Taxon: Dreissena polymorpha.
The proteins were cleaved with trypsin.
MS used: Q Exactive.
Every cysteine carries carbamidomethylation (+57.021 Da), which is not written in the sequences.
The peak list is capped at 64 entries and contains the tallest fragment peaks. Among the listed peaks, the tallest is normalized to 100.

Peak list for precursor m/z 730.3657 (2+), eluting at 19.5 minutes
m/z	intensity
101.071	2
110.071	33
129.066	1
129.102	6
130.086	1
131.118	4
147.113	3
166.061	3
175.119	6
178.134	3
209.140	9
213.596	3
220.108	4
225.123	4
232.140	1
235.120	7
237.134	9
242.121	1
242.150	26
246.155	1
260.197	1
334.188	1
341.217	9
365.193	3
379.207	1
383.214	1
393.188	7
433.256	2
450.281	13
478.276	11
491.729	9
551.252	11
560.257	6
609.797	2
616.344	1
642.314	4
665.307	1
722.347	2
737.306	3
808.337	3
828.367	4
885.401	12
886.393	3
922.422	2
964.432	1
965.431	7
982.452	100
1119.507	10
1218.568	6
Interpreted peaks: y1 175.119, y2 246.155, y3 383.214, y5 642.314, y7 828.367, y8 885.401, y9 982.452, y9^2+ 491.729, y10 1119.507, y10^2+ 560.257, y11 1218.568, y11^2+ 609.797, b2 242.150, b3 341.217, b4 478.276, y9-18 964.432, y9-17 965.431, y10-18^2+ 551.252, y12-17^2+ 665.307, b2-17 225.123, a4 450.281, internal VH-28 209.140, internal HP 235.120, internal VH 237.134, internal VHP 334.188, internal QVH 365.193, Imm-Q 101.071, Imm-H 110.071
Putative IDs:
* IQVHPGGECVHAR 0.99
Modified residues: only the fixed ones
Formula: C61H98N22O18S
Calculated monoisotopic mass: 1458.7150 Da
Mass error: +1.3 ppm
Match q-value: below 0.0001
Source protein: Cystatin domain-containing protein (DPMN_051146, A0A9D4CI23)
Protein positions: 61-73
Neutral mass: 1458.717 Da
Stretches of unproven order: I1-Q2, G7-E8, C9-V10